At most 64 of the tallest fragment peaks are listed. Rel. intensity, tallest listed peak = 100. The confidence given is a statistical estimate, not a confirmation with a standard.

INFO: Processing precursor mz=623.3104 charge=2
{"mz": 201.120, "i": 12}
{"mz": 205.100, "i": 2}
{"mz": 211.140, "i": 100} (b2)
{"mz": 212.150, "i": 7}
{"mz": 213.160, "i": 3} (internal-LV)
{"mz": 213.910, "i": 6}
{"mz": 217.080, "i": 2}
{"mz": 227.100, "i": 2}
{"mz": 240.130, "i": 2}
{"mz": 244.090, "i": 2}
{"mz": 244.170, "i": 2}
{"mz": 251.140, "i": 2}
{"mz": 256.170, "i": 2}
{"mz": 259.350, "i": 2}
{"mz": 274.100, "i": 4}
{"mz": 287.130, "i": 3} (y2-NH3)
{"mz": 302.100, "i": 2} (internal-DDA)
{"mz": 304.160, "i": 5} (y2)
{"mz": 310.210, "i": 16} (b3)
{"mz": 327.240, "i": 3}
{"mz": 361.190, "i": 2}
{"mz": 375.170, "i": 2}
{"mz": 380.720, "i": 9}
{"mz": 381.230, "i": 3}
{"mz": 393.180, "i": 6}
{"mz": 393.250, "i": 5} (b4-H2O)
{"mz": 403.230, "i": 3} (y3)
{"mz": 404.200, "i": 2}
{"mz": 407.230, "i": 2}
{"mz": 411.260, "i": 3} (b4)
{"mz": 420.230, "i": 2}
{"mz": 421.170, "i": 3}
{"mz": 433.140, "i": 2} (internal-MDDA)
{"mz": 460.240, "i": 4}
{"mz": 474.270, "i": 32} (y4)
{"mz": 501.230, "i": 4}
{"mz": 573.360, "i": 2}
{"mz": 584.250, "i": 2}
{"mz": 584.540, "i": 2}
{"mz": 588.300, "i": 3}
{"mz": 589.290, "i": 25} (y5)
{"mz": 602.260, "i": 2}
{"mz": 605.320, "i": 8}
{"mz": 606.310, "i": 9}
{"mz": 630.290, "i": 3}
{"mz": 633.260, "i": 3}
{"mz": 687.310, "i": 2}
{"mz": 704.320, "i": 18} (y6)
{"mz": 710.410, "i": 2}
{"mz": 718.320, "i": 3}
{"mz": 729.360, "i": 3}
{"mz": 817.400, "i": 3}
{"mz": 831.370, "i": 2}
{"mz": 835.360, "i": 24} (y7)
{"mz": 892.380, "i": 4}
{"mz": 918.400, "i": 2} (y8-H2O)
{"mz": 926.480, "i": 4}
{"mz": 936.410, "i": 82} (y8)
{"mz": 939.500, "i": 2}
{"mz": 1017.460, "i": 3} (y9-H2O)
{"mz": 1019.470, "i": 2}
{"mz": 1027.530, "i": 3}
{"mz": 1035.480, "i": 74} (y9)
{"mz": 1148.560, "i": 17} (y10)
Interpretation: PLVTMDDAVER
Confidence: 99%
Modified residues: none | Precursor mass error: -0.7 ppm | Explained intensity: 73% | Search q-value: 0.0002 | From protein: Sterol-4-alpha-carboxylate 3-dehydrogenase, decarboxylating (Nsdhl, Q5PPL3) | Taxon: Rattus norvegicus | Precursor neutral mass: 1244.606 Da | Stretches of unproven order: E10-R11

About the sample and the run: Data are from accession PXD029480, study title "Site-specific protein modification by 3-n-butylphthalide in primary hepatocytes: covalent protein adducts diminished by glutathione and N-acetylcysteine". Sample species: Rattus norvegicus. Peptides were produced with trypsin as the protease. Recorded on Q Exactive HF-X.